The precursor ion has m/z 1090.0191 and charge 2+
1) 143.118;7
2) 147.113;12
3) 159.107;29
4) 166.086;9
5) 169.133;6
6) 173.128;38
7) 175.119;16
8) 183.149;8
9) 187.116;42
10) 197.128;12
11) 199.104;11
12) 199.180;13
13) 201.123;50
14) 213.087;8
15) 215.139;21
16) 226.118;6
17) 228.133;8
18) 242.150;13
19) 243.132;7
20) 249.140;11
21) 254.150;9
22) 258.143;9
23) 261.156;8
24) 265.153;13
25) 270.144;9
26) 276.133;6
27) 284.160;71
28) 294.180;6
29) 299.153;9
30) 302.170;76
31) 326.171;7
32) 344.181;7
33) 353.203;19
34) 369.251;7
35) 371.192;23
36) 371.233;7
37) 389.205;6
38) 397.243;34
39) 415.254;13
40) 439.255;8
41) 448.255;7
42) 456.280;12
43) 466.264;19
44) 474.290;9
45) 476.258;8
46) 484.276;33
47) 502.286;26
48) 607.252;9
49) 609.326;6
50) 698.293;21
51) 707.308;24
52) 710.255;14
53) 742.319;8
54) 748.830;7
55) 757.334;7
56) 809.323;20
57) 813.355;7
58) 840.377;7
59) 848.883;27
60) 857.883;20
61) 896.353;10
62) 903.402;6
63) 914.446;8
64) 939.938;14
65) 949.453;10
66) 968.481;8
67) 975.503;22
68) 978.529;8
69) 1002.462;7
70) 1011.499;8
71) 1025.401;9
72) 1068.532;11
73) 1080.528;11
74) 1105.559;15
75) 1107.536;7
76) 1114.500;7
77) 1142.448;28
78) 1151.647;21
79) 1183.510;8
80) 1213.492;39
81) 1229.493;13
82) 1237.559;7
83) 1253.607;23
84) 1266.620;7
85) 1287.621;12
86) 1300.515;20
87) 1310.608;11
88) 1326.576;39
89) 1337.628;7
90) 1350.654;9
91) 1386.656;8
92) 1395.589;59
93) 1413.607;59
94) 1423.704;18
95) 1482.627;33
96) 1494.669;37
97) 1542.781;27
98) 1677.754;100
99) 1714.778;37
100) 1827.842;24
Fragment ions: y_1 = 166.09, y_2 = 265.15, y_10 = 1105.56, y_12 = 1350.65, y_15 = 1677.75, b_2 = 201.12, b_3 = 302.17, b_4 = 415.25, b_5 = 502.29, b_12 = 1310.61, b_14 2+ = 748.83, b_16 = 1714.78, b_16 2+ = 857.88, b_17 = 1827.84, b_17 2+ = 914.45, b_3-H2O = 284.16, b_4-H2O = 397.24, b_5-H2O = 484.28, b_15-H2O 2+ = 813.36, b_16-H2O 2+ = 848.88, b_18-NH3 2+ = 949.45, a_2 = 173.13, a_5 = 474.29, int(GFA) = 276.13, int(PDDNMH) = 710.26
Potential peptides:
1. SLTLSPDDNMHVEGFALSVF, 0.99
Modifications: none; Elemental formula: C97H147N23O32S; Intensity explained: 38%; Bond coverage: 12 of 19; Neutral mass: 2178.024 Da; Cleavage: one end was not made by the enzyme; Order not fixed by the main ion series: S1-L2, P6-D8, N9-M10, H11-V12, E13-G14, F15-A16

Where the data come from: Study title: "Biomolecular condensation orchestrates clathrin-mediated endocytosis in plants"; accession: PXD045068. The sample was taken from Arabidopsis thaliana. Experimental condition: strain: PSB-D; material: cell suspension culture. Proteins were cut into peptides with trypsin. Spectrometer: Q Exactive.